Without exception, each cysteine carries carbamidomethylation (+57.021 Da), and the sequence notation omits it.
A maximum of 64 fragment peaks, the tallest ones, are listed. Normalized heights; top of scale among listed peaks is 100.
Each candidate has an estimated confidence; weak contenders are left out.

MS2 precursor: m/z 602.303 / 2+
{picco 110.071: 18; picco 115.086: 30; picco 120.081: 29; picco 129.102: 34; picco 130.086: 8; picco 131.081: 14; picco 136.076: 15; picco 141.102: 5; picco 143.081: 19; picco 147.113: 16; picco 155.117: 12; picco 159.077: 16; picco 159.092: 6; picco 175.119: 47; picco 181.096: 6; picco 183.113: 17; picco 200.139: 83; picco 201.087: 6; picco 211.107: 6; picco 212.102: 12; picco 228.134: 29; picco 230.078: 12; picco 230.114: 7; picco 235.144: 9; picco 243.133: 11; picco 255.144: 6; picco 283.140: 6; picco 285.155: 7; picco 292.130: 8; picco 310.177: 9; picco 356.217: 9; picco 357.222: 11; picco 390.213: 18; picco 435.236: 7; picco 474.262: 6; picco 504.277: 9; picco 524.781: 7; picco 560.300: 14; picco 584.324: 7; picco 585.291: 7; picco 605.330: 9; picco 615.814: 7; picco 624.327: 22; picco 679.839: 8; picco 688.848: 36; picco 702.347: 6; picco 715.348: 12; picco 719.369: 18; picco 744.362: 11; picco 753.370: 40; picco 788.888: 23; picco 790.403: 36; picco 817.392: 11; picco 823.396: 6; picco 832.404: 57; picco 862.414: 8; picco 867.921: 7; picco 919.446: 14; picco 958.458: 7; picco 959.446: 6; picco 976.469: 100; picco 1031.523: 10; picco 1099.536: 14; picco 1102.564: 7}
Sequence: NLGEANTTLDR
Estimated confidence: very strong, 99%
Modified residues: none; Explained intensity: 35%; Protein: Protein prune homolog 2 (Prune2, Q52KR3); Precursor neutral mass: 1202.591 Da
Peak assignments:
175.119	y1+
200.139	a2+
211.107	b2-NH3+
228.134	b2+
285.155	b3+
504.277	y4+
605.330	y5+
702.347	y6-NH3+
719.369	y6+
790.403	y7+
919.446	y8+
958.458	y9-H2O+
959.446	y9-NH3+
976.469	y9+

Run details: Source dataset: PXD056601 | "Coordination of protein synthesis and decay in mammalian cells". The sample comes from Mus musculus. For digestion, trypsin was used. Tandem mass spectra were obtained on Orbitrap Exploris 480 by means of HCD fragmentation.